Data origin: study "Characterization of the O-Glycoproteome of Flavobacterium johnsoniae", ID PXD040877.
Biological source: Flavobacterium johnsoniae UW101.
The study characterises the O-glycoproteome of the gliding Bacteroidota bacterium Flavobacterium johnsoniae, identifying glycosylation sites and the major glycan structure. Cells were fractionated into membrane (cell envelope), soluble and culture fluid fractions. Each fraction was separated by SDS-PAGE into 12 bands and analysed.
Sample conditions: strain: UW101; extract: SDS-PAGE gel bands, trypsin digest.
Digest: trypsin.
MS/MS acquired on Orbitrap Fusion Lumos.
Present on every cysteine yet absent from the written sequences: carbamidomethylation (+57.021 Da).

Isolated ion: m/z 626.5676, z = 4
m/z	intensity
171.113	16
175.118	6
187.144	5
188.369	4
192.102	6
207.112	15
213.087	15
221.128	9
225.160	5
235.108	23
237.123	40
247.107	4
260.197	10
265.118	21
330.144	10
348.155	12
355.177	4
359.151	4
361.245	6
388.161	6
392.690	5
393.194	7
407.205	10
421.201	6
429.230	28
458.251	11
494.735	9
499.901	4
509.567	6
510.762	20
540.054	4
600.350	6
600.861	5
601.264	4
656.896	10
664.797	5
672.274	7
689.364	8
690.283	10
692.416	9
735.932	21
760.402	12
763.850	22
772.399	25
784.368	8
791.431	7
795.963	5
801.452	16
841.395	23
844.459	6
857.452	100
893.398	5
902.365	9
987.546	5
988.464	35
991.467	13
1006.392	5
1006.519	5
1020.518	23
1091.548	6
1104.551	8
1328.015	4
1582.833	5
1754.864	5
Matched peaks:
mz,ion
260.197,y2 +LK
361.245,y3 +T
600.350,y10(2+)
656.896,y11(2+) +L
692.416,y12(2+) +A
735.932,y13(2+) +S
801.452,y14(2+) +M
388.161,b3 +SYH
690.283,b6 +TSN
902.365,b8 +PD
672.274,b6-H2O
Call: SYHTSNPDMSALTLEREPITLK - 90%
Monoisotopic mass: 2502.2424 Da
Error: -0.5 ppm
Matched intensity: 14%
Cleavages seen: 9 of 21
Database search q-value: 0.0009
Neutral mass: 2502.241 Da
Order taken from the database: S1-H3, T4-N6, P7-D8, T13-I19, L21-K22